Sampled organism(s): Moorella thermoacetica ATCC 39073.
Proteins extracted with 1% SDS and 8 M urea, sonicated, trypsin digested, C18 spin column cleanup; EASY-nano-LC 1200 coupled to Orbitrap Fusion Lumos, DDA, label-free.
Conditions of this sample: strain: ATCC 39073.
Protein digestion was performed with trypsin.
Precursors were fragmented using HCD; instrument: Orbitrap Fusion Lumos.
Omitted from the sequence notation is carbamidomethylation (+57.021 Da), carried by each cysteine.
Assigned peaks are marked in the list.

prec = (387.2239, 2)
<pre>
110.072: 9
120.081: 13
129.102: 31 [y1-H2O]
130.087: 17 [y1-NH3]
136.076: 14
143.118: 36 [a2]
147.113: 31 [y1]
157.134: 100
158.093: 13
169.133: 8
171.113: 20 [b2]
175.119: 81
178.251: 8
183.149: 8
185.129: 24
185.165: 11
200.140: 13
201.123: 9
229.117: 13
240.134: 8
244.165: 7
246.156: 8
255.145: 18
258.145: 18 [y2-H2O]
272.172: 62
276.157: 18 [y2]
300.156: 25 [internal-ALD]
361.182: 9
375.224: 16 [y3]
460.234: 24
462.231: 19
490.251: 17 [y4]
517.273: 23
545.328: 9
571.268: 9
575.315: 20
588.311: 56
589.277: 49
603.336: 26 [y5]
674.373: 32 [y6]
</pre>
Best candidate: VALDVEK (0.99)
Modified residues: none | Precursor mass error: +0.2 ppm | Bonds covered: 6 of 6 | Measured neutral mass: 772.433 Da | Order taken from the database: none